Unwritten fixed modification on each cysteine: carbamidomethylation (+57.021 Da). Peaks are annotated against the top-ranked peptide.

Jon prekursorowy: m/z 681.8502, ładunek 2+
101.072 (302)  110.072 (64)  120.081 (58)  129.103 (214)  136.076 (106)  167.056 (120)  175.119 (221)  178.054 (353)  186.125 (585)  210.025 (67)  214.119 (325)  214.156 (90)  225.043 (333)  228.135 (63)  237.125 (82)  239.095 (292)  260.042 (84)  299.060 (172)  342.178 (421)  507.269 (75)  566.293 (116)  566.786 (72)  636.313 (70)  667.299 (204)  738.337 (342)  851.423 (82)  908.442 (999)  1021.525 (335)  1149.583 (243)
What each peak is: 175.119 -> y1 +R, 507.269 -> y5, 667.299 -> y6 +C, 738.337 -> y7 +A, 851.423 -> y8 +L, 908.442 -> y9 +G, 1021.525 -> y10 +I, 1149.583 -> y11 +Q, 214.119 -> b2 +NV, 342.178 -> b3 +Q, 566.786 -> y11-NH3++, 186.125 -> a2, 228.135 -> VQ internal, 101.072 -> Q immonium, 120.081 -> F immonium
ID: NVQIGLACGFAGR, 99%
Formula: C58H95N19O17S | Error: -1.1 ppm | Stretches of unproven order: N1-V2, G9-G12

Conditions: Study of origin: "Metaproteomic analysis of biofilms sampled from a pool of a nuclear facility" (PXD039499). Sample details: organism: biofilm bacterial community (Sphingomonas, Caulobacter, Acidovorax); material: biofilm scraped from pool wall; setting: storage pool for radioactive materials in a nuclear facility. Peptides were produced with trypsin as the protease. Spectra were acquired on Q Exactive HF.